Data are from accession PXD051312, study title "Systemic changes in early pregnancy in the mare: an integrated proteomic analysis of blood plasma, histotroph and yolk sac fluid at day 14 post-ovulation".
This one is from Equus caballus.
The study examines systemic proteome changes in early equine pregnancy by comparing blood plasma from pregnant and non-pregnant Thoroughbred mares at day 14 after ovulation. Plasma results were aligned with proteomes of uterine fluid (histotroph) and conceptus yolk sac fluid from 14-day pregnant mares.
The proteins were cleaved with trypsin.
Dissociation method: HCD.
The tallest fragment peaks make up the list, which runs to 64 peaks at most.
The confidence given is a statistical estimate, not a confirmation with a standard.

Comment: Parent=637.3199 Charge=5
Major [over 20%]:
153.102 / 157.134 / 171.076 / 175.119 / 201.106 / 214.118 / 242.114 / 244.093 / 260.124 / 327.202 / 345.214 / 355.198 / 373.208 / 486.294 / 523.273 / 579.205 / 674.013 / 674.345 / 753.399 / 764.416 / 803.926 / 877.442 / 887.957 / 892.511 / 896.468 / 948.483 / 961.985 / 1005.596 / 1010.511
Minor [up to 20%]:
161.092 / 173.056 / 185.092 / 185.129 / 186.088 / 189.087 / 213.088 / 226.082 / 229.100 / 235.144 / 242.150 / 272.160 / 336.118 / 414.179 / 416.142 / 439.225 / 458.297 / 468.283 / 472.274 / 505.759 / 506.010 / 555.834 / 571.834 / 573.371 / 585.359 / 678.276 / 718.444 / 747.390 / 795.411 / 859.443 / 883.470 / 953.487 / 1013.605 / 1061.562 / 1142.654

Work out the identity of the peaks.
175.119: y(1) | 523.273: y(4) | 764.416: y(6) | 892.511: y(7) | 1005.596: y(8) | 1142.654: y(9) | 571.834: y(9) 2+ | 753.399: y(12) 2+ | 803.926: y(13) 2+ | 896.468: y(15) 2+ | 961.985: y(16) 2+ | 1010.511: y(17) 2+ | 674.013: y(17) 3+ | 189.087: b(2) | 260.124: b(3) | 373.208: b(4) | 486.294: b(5) | 585.359: b(6) | 747.390: y(6)-NH3 | 795.411: y(13)-NH3 2+ | 859.443: y(14)-NH3 2+ | 887.957: y(15)-NH3 2+ | 171.076: b(2)-H2O | 242.114: b(3)-H2O | 355.198: b(4)-H2O | 468.283: b(5)-H2O | 161.092: a(2) | 345.214: a(4) | 458.297: a(5) | 157.134: AL-CO internal | 173.056: GD internal | 185.092: DP-CO internal | 185.129: AL internal | 186.088: GQ internal | 201.106: PM-CO internal | 213.088: DP internal | 229.100: PM internal | 242.150: QL internal | 244.093: DQ internal | 272.160: SAL internal | 336.118: YGD internal | 414.179: FEH internal | 416.142: GDQD internal | 674.345: y(17) 3+ isotope

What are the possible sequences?
TSALIVYGDQDPMGQTSFEHLKQLPNHR
Estimated confidence: high
Further peaks fit a co-eluting peptide: VNLAPFSEELR/2 at m/z 637.84, with 214.118: b(2) | 327.202: b(3) | 877.442: y(7) | 948.483: y(8) | 1061.562: y(9)